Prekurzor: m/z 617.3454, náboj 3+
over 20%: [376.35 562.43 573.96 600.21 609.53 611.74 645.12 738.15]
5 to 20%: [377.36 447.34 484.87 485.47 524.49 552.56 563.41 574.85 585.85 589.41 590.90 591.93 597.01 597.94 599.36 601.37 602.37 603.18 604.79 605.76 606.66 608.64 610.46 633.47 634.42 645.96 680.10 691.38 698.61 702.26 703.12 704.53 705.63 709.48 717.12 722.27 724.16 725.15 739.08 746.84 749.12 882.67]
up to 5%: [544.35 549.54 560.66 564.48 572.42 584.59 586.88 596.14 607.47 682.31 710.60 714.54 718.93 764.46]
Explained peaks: y_1 at 376.35, y_2 at 562.43, y_3 at 633.47, y_4 at 704.53, b_5 at 764.46, b_8 2+ at 524.49, b_9 2+ at 573.96, b_10 2+ at 609.53, b_11 2+ at 645.12, b_12 2+ at 738.15, precursor-H2O 3+ at 611.74, y_1 M+1 at 377.36, y_2 M+1 at 563.41, y_3 M+1 at 634.42, y_4 M+1 at 705.63
Assignment: [TMT6plex]-YGVSQPDAVAAWK[TMT6plex], 99%
Molecular formula: C80[13C]8H134N18[15N]2O23
Monoisotopic mass: 1849.0140 Da
Mass error: +0.2 ppm
Bond coverage: 6 of 12
Source protein: Alpha-N-acetylglucosaminidase (Naglu, O88325)
Measured neutral mass: 1849.014 Da
Order not fixed by the main ion series: Y1-Q5, P6-A8

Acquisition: The sample was obtained from Mus musculus. Cleavage enzyme: trypsin. Peptide fragmentation: CID. Fragment m/z values are accurate only to about 0.5.